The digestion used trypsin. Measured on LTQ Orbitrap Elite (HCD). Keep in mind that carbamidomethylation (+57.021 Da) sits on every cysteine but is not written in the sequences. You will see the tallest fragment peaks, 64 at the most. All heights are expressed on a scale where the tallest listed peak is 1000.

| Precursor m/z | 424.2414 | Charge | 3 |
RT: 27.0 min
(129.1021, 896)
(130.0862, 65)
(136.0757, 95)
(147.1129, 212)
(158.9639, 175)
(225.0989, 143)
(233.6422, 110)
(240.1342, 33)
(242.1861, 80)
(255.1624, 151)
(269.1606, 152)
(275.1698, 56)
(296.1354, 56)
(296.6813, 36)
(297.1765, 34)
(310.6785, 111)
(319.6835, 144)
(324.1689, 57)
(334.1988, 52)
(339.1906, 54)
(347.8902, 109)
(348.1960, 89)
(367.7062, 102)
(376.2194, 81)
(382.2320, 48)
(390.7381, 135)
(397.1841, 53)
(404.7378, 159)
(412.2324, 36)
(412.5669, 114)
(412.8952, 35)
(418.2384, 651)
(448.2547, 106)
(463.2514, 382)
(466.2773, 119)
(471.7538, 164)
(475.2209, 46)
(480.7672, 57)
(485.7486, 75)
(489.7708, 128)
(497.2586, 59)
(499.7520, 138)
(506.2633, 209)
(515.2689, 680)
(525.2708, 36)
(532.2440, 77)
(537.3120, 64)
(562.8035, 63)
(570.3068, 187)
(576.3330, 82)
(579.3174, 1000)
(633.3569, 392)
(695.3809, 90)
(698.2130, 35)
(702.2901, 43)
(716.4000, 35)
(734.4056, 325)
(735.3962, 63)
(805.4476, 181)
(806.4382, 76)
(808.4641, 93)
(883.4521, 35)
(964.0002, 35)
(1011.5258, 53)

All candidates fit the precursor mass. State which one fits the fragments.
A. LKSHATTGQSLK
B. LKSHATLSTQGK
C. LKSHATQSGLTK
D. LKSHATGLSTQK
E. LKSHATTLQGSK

D - LKSHATGLSTQK. Matching b and y ions: 17 for A, 16 for B, 15 for C, 24 for D and 15 for E.

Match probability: 99%
Fragment assignments:
- 579.32: y11++
- 129.10: y1-H2O
- 515.27: y10++
- 418.24: precursor-H2O+++
- 633.36: y6
- 463.25: y4
- 734.41: y7
- 147.11: y1
- 506.26: y10-H2O++
- 570.31: y11-H2O++
- 805.45: y8
- 471.75: y9++
- 404.74: b8++
- 269.16: b5++
- 319.68: b6++
- 225.10: int SH
- 489.77: b10-H2O++
- 466.28: b4
- 310.68: b6-H2O++
- 233.64: b4++
- 448.25: b9++
- 367.71: y7++
- 808.46: b8
- 695.38: b7
- 348.20: b7++
- 576.33: y5
- 376.22: y3
- 242.19: b2
- 130.09: y1-NH3
- 537.31: b5
- 562.80: b11++
- 296.14: int SHA
- 275.17: y2
- 339.19: b7-H2O++
- 397.18: int SHAT
- 1011.53: y10-H2O
- 716.40: y7-H2O